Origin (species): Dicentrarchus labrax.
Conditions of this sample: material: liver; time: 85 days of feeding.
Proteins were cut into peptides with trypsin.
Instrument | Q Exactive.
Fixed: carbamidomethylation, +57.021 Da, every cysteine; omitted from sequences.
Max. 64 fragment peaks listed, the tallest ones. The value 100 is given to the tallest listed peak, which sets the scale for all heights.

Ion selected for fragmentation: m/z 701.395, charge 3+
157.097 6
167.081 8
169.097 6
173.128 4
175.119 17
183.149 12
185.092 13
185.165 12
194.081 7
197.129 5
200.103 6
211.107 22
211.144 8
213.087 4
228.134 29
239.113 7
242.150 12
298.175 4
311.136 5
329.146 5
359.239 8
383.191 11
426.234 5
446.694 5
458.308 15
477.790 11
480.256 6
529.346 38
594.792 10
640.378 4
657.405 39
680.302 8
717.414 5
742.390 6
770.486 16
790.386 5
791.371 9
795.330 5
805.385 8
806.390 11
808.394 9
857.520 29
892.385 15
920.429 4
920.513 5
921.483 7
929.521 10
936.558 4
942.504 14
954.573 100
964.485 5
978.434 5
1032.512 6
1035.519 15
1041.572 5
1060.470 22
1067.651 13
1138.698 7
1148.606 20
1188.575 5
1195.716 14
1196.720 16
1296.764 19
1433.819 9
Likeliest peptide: VQQAELHTGALPSIQAVALR
ID confidence: secure, 99%
Mods: none; Theoretical neutral mass: 2101.1644 Da; Matched intensity: 72%; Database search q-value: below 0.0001; Species: Dicentrarchus labrax; Precursor neutral mass: 2101.163 Da; Stretches of unproven order: V1-Q2, Q3-L6, A18-L19
Marked peaks: int PS-28 (157.097); int PS-18 (167.081); y1 (175.119); int LP-28 (183.149); int PS (185.092); int QA (200.103); b2-17 (211.107); int LP (211.144); b2 (228.134); int HT (239.113); int IQ (242.150); int LPS (298.175); int QAE-18 (311.136); int QAE (329.146); y3 (359.239); int PSIQ (426.234); y4 (458.308); y9^2 (477.790); y5 (529.346); y6-17 (640.378); y6 (657.405); y14^2 (717.414); y7 (770.486); y8 (857.520); y18-17^2 (929.521); y9-18 (936.558); y9 (954.573); b9 (964.485); b10 (1035.519); y10 (1067.651); y11 (1138.698); b11 (1148.606); y12 (1195.716); y12+i (1196.720); y13 (1296.764); y14 (1433.819)